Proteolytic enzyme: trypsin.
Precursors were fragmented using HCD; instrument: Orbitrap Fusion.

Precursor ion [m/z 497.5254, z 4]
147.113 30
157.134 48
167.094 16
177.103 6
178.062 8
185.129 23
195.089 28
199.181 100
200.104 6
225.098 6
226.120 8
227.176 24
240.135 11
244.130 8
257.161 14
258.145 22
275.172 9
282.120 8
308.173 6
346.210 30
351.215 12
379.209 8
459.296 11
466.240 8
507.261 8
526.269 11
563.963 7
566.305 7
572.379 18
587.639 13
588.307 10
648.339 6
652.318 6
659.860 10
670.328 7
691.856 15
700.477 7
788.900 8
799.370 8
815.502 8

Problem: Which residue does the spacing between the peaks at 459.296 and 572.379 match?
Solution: Gap: 113.083 | Match: leucine or isoleucine (L/I) | Residue mass: 113.084

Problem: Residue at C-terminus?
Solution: K = lysine.

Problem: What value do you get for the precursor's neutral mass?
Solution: That works out to 1986.072 Da: (m/z − 1.00728) × 4.

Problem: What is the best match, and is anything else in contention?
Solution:
1) IIALGHSGFEM[Oxidation]DKLIAQK (confidence 0.99)

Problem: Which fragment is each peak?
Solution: 147.113 is y1, 157.134 is int. IA-CO, 167.094 is int. GH-CO, 185.129 is int. IA, 195.089 is int. GH, 199.181 is a2, 200.104 is int. AQ, 225.098 is int. HS, 227.176 is b2, 244.130 is int. DK, 257.161 is y2-H2O, 258.145 is y2-NH3, 275.172 is y2, 282.120 is int. GHS, 308.173 is int. LGH, 346.210 is y3, 379.209 is int. ALGH, 459.296 is y4, 507.261 is y13³⁺, 526.269 is y14³⁺, 563.963 is y15³⁺, 572.379 is y5, 587.639 is y16³⁺, 648.339 is y11²⁺, 659.860 is y12-CH4SO²⁺, 691.856 is y12²⁺, 700.477 is y6, 788.900 is y14²⁺, 815.502 is y7

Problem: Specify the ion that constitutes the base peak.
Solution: m/z 199.181, ion a2, the first 2 residues (II), charge 1+, minus CO.

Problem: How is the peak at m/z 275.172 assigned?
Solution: m/z 275.172 is labelled y2, which refers to the last 2 residues (QK), charge 1+.

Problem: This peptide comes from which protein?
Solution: 5'-nucleotidase (NT5E, P21589), residues 215 to 232.

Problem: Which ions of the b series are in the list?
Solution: b2.